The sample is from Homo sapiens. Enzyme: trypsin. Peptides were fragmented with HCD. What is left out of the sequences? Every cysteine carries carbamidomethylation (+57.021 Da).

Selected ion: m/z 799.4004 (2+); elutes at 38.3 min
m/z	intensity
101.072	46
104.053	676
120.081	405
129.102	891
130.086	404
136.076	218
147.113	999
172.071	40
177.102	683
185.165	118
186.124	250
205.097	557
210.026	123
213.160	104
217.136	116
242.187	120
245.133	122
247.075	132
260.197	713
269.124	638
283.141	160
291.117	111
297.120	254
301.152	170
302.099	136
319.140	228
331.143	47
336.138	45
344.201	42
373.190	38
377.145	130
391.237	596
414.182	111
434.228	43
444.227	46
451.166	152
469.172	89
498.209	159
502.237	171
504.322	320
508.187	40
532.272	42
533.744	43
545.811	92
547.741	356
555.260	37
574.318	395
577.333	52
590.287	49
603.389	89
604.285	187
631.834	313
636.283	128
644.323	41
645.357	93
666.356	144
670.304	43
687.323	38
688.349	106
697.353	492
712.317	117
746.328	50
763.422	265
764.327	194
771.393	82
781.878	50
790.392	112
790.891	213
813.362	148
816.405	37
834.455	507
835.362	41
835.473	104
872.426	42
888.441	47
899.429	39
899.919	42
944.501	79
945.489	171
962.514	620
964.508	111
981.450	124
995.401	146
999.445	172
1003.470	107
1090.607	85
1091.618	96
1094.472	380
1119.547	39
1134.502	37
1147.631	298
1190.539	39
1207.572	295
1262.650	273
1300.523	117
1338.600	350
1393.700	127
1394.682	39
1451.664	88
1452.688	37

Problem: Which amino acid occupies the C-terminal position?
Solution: Lysine, K.

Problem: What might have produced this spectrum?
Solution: GFMDGKQACVLMIK, probability 0.99

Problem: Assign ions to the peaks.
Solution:
147.113 → y1
129.102 → y1-H2O
260.197 → y2
177.102 → a2
104.053 → imm M
962.514 → y8
391.237 → y3
205.097 → b2
834.455 → y7
697.353 → y12²⁺
120.081 → imm F
130.086 → y1-NH3
574.318 → y10²⁺
1094.472 → b10
547.741 → b10²⁺
1338.600 → b12
504.322 → y4
631.834 → y11²⁺
1147.631 → y10
1207.572 → b11
1262.650 → y11
763.422 → y6
186.124 → internal-GK
790.891 → p-NH3²⁺
604.285 → b11²⁺
945.489 → y8-NH3
301.152 → internal-DGK
498.209 → b9²⁺
451.166 → b4
995.401 → b9
247.075 → internal-MD
636.283 → b6
1393.700 → y12
245.133 → internal-LM
242.187 → y2-H2O
185.165 → internal-VL-CO
217.136 → internal-LM-CO
790.392 → p-H2O²⁺
688.349 → y12-H2O²⁺
213.160 → internal-VL
1091.618 → y9+i
545.811 → y9²⁺
603.389 → y5
1451.664 → b13
1090.607 → y9
746.328 → b7-H2O
331.143 → internal-ACV
101.072 → imm Q
444.227 → internal-ACVL
336.138 → b3
344.201 → internal-VLM
508.187 → b5
1190.539 → b11-NH3
373.190 → internal-CVL

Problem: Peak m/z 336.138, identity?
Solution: The signal at m/z 336.138 corresponds to b3, namely the first 3 residues (GFM), charge 1+.

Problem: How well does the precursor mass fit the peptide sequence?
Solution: The error is +2.3 ppm, given a calculated m/z of 799.3986.

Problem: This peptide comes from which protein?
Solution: Myosin-9 (MYH9, P35579), residues 732 to 745.